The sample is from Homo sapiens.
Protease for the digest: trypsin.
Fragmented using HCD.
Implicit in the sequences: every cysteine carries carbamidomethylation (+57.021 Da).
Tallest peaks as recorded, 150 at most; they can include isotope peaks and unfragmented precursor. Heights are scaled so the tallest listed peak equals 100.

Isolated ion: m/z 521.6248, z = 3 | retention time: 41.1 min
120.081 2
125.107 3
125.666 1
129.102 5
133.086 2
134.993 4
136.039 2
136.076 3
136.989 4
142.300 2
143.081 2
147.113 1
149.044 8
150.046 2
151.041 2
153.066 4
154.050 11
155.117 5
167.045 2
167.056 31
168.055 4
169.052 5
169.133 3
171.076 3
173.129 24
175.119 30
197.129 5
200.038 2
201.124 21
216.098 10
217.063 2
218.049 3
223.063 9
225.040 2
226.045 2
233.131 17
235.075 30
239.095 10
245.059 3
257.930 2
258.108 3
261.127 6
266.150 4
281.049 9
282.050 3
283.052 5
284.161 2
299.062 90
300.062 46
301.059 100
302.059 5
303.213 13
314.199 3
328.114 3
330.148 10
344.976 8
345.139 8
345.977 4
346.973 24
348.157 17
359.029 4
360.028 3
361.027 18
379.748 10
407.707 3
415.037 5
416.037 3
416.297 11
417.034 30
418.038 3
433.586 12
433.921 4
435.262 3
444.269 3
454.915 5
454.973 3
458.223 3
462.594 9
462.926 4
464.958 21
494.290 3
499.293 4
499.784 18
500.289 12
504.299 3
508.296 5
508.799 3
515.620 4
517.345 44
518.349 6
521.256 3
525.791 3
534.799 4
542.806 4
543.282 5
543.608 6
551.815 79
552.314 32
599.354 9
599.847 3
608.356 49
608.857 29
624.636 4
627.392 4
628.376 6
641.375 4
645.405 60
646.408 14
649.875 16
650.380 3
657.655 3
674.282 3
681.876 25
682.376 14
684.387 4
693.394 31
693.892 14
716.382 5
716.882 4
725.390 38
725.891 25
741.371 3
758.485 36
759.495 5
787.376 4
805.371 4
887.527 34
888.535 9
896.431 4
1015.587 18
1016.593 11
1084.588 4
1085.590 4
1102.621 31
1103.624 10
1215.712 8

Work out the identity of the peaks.
175.119 = y1, 303.213 = y2, 416.297 = y3, 517.345 = y4, 645.405 = y5, 758.485 = y6, 379.748 = y6^2+, 887.527 = y7, 444.269 = y7^2+, 1015.587 = y8, 508.296 = y8^2+, 1102.621 = y9, 551.815 = y9^2+, 1215.712 = y10, 608.356 = y10^2+, 681.876 = y11^2+, 454.915 = y11^3+, 725.390 = y12^2+, 201.124 = b2, 348.157 = b3, 805.371 = b7, 627.392 = y5-H2O, 628.376 = y5-NH3, 314.199 = y5-H2O^2+, 435.262 = y7-H2O^2+, 499.293 = y8-H2O^2+, 499.784 = y8-NH3^2+, 1085.590 = y9-NH3, 542.806 = y9-H2O^2+, 599.354 = y10-H2O^2+, 599.847 = y10-NH3^2+, 649.875 = y11-CH4SO^2+, 693.394 = y12-CH4SO^2+, 716.382 = y12-H2O^2+, 284.161 = b3-CH4SO, 330.148 = b3-H2O, 787.376 = b7-H2O, 173.129 = a2, 500.289 = precursor-CH4SO^3+, 515.620 = precursor-H2O^3+, 216.098 = SQ internal, 217.063 = SM[+15.9949]-H2O internal, 233.131 = M[+15.9949]L-CO internal, 235.075 = SM[+15.9949] internal, 258.108 = QE internal, 261.127 = M[+15.9949]L internal, 345.139 = SQE internal, 458.223 = LSQE internal, 508.799 = y8^2+ M+1, 518.349 = y4 M+1, 552.314 = y9^2+ M+1, 608.857 = y10^2+ M+1, 646.408 = y5 M+1, 650.380 = y11-CH4SO^2+ M+1, 682.376 = y11^2+ M+1, 693.892 = y12-CH4SO^2+ M+1, 716.882 = y12-H2O^2+ M+1, 725.891 = y12^2+ M+1, 759.495 = y6 M+1, 888.535 = y7 M+1, 1016.593 = y8 M+1, 1103.624 = y9 M+1

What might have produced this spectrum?
LSM[+15.9949]LSQEIQTLKR, very strong